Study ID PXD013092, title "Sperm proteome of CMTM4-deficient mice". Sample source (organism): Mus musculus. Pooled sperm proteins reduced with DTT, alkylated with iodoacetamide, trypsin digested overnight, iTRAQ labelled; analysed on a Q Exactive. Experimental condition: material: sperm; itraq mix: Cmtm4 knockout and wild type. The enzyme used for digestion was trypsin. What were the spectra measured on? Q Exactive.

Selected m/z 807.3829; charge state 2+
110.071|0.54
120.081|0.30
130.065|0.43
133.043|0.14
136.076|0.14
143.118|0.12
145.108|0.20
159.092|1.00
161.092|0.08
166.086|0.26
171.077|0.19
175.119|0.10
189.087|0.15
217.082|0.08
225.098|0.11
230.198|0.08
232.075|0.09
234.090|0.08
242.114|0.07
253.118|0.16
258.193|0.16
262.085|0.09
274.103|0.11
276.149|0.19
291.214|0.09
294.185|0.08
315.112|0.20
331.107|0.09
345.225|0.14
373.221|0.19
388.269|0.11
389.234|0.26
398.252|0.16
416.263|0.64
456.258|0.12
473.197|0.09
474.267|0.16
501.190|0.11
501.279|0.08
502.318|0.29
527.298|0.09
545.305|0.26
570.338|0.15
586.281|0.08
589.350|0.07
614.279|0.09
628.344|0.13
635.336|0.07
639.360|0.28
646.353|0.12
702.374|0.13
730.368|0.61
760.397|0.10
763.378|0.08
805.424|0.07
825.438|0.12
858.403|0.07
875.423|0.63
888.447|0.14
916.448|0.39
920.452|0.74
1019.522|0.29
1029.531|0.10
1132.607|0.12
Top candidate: [iTRAQ4plex]-LSAPGC[Carbamidomethyl]WLAC[Carbamidomethyl]TSF (99%)
PTMs: an iTRAQ 4-plex tag on the N-terminus, carbamidomethylation on C6 and carbamidomethylation on C10 | Formula: C69[13C]3H108N17[15N]O20S2 | Monoisotopic mass: 1612.7500 Da | Mass error: +0.8 ppm | Bond coverage: 9 of 12 | Protein's organism: Mus musculus | Neutral mass: 1612.751 Da | Order not fixed by the main ion series: P4-G5, A9-T11
Fragment assignments:
110.071|0.54 = unassigned
120.081|0.30 = imm(F)
130.065|0.43 = unassigned
133.043|0.14 = imm(C(cam))
136.076|0.14 = unassigned
143.118|0.12 = unassigned
145.108|0.20 = cleaved tag
159.092|1.00 = imm(W)
161.092|0.08 = unassigned
166.086|0.26 = y1
171.077|0.19 = unassigned
175.119|0.10 = unassigned
189.087|0.15 = unassigned
217.082|0.08 = unassigned
225.098|0.11 = unassigned
230.198|0.08 = a1
232.075|0.09 = unassigned
234.090|0.08 = unassigned
242.114|0.07 = unassigned
253.118|0.16 = y2
258.193|0.16 = b1
262.085|0.09 = unassigned
274.103|0.11 = unassigned
276.149|0.19 = unassigned
291.214|0.09 = unassigned
294.185|0.08 = unassigned
315.112|0.20 = internal PGC[Carbamidomethyl]
331.107|0.09 = unassigned
345.225|0.14 = b2
373.221|0.19 = unassigned
388.269|0.11 = a3
389.234|0.26 = unassigned
398.252|0.16 = b3-H2O
416.263|0.64 = b3
456.258|0.12 = unassigned
473.197|0.09 = unassigned
474.267|0.16 = unassigned
501.190|0.11 = internal PGC[Carbamidomethyl]W
501.279|0.08 = unassigned
502.318|0.29 = unassigned
527.298|0.09 = unassigned
545.305|0.26 = unassigned
570.338|0.15 = b5
586.281|0.08 = unassigned
589.350|0.07 = unassigned
614.279|0.09 = internal PGC[Carbamidomethyl]WL
628.344|0.13 = unassigned
635.336|0.07 = unassigned
639.360|0.28 = unassigned
646.353|0.12 = unassigned
702.374|0.13 = a6
730.368|0.61 = b6
760.397|0.10 = unassigned
763.378|0.08 = unassigned
805.424|0.07 = unassigned
825.438|0.12 = unassigned
858.403|0.07 = unassigned
875.423|0.63 = unassigned
888.447|0.14 = a7
916.448|0.39 = b7
920.452|0.74 = unassigned
1019.522|0.29 = unassigned
1029.531|0.10 = b8
1132.607|0.12 = unassigned